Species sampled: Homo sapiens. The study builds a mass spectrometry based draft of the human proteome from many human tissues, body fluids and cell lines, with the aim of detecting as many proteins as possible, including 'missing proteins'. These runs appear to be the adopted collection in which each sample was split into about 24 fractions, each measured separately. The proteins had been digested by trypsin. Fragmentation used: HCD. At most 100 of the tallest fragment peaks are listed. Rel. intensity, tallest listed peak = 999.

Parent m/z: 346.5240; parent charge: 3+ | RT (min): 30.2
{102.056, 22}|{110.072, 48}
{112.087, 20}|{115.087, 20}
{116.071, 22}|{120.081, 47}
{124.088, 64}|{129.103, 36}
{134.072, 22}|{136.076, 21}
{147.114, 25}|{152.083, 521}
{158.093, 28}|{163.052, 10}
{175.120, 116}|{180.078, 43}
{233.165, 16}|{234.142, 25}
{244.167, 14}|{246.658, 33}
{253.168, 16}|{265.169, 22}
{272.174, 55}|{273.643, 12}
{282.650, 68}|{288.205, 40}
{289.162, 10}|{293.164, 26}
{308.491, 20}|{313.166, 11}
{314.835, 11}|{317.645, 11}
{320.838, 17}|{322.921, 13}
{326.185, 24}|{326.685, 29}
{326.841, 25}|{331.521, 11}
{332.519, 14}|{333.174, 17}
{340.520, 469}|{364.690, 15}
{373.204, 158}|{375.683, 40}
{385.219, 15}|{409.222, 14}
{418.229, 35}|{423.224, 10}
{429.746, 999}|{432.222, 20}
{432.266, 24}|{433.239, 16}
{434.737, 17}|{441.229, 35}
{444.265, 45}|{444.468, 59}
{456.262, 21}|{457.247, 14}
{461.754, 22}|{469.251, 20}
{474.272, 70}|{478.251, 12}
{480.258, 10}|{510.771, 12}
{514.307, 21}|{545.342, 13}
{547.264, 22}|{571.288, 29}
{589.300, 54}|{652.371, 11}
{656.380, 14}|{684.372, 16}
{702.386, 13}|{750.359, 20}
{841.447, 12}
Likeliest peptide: [Acetyl]-HLRDEGLR 98%
PTMs: acetylation on the N-terminus; Calculated monoisotopic mass: 1036.5414 Da; Error: +8.4 ppm; Explained intensity: 73%; From protein: Vesicle-associated membrane protein-associated protein A (VAPA, Q9P0L0); Taxon: Homo sapiens
Fragment annotation: 102.06 -> E immonium, 110.07 -> H immonium, 112.09 -> R-NH3 immonium, 152.08 -> a1, 158.09 -> y1-NH3, 175.12 -> y1, 180.08 -> b1, 265.17 -> a2, 273.64 -> b4-H2O++, 282.65 -> b4++, 288.21 -> y2, 293.16 -> b2, 340.52 -> prec-H2O+++, 364.69 -> y6-NH3++, 373.20 -> y6++, 375.68 -> b6++, 385.22 -> int. LRD, 423.22 -> b7-H2O++, 429.75 -> y7++, 432.22 -> b7++, 456.26 -> y4-H2O, 457.25 -> y4-NH3, 474.27 -> y4, 547.26 -> b4-NH3, 571.29 -> y5-H2O, 589.30 -> y5, 750.36 -> b6